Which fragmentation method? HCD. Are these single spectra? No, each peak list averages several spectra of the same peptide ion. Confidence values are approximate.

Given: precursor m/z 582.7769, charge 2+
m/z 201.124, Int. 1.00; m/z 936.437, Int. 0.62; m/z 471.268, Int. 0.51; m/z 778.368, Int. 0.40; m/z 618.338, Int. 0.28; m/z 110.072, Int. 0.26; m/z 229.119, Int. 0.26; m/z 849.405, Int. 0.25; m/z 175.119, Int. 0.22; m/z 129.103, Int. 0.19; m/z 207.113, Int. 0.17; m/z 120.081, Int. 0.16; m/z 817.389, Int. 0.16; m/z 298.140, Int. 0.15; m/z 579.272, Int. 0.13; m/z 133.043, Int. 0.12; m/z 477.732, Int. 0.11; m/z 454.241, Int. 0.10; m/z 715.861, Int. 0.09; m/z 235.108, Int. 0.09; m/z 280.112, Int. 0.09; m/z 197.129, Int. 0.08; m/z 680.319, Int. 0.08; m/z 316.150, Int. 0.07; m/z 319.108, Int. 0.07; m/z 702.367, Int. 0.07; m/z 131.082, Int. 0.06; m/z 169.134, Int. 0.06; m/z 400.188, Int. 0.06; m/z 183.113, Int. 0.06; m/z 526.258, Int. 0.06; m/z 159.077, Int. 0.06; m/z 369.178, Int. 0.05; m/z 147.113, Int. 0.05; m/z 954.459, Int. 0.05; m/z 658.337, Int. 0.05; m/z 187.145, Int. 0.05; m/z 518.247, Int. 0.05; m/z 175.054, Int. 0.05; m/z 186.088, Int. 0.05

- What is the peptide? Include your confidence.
  DISAC(cam)FPAQR
ID confidence: 99%

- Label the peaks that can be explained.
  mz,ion
120.081,imm F
131.082,int. SA-CO
133.043,imm C(cam)
159.077,int. SA
175.119,y(1)
201.124,a(2)
229.119,b(2)
298.140,b(3)-H2O
316.150,b(3)
319.108,int. SAC(cam)
369.178,b(4)-H2O
454.241,y(4)-NH3
471.268,y(4)
618.338,y(5)
778.368,y(6)
849.405,y(7)
936.437,y(8)

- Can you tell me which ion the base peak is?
  m/z 201.124 = a(2); the first 2 residues (DI), charge 1+, minus CO.

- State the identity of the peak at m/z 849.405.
  The ion y(7) accounts for m/z 849.405: the last 7 residues (ACFPAQR), charge 1+.

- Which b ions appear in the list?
  b2 and b3.

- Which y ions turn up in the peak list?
  y1, y4, y5, y6, y7 and y8.